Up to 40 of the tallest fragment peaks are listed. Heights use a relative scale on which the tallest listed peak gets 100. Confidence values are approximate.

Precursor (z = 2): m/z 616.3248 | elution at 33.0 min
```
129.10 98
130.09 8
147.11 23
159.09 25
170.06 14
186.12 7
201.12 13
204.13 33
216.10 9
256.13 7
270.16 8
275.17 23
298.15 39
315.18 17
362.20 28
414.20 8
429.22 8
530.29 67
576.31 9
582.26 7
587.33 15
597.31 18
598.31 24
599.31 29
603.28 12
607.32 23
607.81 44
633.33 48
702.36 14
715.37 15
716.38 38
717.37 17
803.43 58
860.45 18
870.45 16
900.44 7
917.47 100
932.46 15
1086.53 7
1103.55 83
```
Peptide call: KWNSVSPASAGK
Confidence: very high
Error: -0.5 ppm; Share of listed intensity explained: 75%; Backbone bonds with an ion: 8 of 11; Protein: Protein LYRIC (MTDH, Q86UE4); Species: Homo sapiens; Neutral mass: 1230.635 Da; Residues the ladder does not order: S4-S6, P7-A8
Assigned peaks:
ion	m/z
y1-H2O	129.10
y1-NH3	130.09
y1	147.11
immonium W	159.09
y2-H2O	186.12
y2	204.13
int SAG	216.10
int SPA	256.13
y3	275.17
b2-NH3	298.15
b2	315.18
y4	362.20
b3	429.22
y6	530.29
b5-H2O	597.31
y7-H2O	599.31
p-H2O^2	607.32
p-NH3^2	607.81
b6	702.36
y9	803.43
b8	870.45
y10-NH3	900.44
y10	917.47
y11-NH3	1086.53
y11	1103.55

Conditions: The biological material was derived from Homo sapiens. The fragments were produced by HCD.